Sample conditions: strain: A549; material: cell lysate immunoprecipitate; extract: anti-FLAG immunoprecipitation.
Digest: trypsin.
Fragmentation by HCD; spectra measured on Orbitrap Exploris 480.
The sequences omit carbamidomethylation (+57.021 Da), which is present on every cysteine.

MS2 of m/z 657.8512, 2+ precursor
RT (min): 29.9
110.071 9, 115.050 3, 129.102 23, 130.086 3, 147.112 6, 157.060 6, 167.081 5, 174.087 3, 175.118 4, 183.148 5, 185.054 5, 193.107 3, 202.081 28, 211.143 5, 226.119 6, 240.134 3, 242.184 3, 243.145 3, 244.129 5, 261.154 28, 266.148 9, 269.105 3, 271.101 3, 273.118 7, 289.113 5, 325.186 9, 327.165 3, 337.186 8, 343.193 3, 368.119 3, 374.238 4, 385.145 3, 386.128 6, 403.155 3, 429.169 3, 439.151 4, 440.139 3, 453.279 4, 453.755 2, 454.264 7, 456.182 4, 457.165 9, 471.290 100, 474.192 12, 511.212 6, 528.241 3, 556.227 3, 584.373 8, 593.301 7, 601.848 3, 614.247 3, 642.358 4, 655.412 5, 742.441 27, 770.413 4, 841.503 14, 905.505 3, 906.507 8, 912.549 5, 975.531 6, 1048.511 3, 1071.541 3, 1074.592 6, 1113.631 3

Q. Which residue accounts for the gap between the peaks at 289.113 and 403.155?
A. Subtraction gives 114.042, which matches the residue mass of asparagine (N) (114.043).

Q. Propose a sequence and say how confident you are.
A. SNSNAVSAIPINK - 0.99

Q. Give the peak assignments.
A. 129.102 (y1-H2O), 130.086 (y1-NH3), 147.112 (y1), 174.087 (a2), 183.148 (int IP-CO), 185.054 (b2-NH3), 202.081 (b2), 211.143 (int IP), 243.145 (y2-H2O), 244.129 (y2-NH3), 261.154 (y2), 271.101 (b3-H2O), 273.118 (int SNA), 289.113 (b3), 325.186 (int PIN), 374.238 (y3), 385.145 (b4-H2O), 386.128 (b4-NH3), 403.155 (b4), 453.279 (y4-H2O), 454.264 (y4-NH3), 456.182 (b5-H2O), 457.165 (b5-NH3), 471.290 (y4), 474.192 (b5), 556.227 (b6-NH3), 584.373 (y5), 655.412 (y6), 742.441 (y7), 841.503 (y8), 912.549 (y9)

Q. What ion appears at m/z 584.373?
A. That's y5 at m/z 584.373, in other words the last 5 residues (IPINK), charge 1+.

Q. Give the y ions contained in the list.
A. y1, y2, y3, y4, y5, y6, y7, y8 and y9.